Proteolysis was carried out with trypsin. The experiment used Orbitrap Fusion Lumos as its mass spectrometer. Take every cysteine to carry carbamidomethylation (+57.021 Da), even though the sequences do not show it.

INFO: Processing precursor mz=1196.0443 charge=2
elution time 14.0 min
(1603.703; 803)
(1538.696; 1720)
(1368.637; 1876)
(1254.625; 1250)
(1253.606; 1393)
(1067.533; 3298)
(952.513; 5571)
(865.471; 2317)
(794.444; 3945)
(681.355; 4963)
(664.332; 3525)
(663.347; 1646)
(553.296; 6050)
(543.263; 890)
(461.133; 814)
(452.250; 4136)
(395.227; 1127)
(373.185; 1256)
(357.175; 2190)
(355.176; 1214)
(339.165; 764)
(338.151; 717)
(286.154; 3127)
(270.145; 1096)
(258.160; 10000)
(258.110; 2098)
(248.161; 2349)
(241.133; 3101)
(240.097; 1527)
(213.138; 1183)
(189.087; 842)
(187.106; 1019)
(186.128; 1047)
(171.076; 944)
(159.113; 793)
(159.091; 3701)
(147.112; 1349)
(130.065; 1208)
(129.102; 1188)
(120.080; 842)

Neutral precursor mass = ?
Evaluating 2 × (m/z − 1.00728) gives 2390.074 Da.

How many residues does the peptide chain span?
Residue count: 21.

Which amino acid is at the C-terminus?
Lysine, K.

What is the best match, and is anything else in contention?
1. WVSTSVESM(ox)DWDSAIQTGFTK | 99%

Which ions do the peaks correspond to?
120.080 imm F
129.102 y1-H2O
147.112 y1
159.091 imm W
159.113 internal VS-CO
171.076 internal ST-H2O
187.106 internal VS
189.087 internal ST
248.161 y2
258.160 a2
286.154 b2
355.176 b3-H2O
373.185 b3
395.227 y3
452.250 y4
553.296 y5
663.347 y6-H2O
664.332 y6-NH3
681.355 y6
794.444 y7
865.471 y8
952.513 y9
1067.533 y10
1253.606 y11
1368.637 y12